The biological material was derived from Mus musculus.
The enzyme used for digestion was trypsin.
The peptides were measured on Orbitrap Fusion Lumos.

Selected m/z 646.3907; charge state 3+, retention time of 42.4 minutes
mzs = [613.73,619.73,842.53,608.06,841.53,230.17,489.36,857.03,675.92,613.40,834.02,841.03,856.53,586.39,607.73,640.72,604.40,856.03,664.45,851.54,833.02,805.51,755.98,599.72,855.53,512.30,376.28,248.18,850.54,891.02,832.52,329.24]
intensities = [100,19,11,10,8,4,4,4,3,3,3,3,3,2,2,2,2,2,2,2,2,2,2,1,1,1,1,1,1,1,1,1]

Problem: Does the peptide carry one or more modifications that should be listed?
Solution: Yes. Reportable: a TMT 6/10/11-plex tag on the N-terminus, phosphorylation on S3, a TMT 6/10/11-plex tag on K7 and a TMT 6/10/11-plex tag on K10.

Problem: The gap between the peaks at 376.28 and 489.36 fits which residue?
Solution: Gap of 113.08 observed, consistent with residue mass 113.08 for leucine or isoleucine (L/I).

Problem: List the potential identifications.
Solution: (tmt)-VNS(ph)RPIK(tmt)DLK(tmt)
Confidence: 99%

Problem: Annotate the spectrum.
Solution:
  613.73 parent-H3PO4+++
  230.17 intact tag
  489.36 y2
  675.92 b8-H3PO4++
  586.39 y6++
  640.72 parent-NH3+++
  664.45 y7++
  755.98 y9-H3PO4++
  512.30 b3-H3PO4
  376.28 y1
  329.24 b1

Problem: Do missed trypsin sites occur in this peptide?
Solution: Yes, 1; the enzyme did not cut after K7.

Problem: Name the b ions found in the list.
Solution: b1.

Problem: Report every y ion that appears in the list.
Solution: y1, y2, y6 and y7.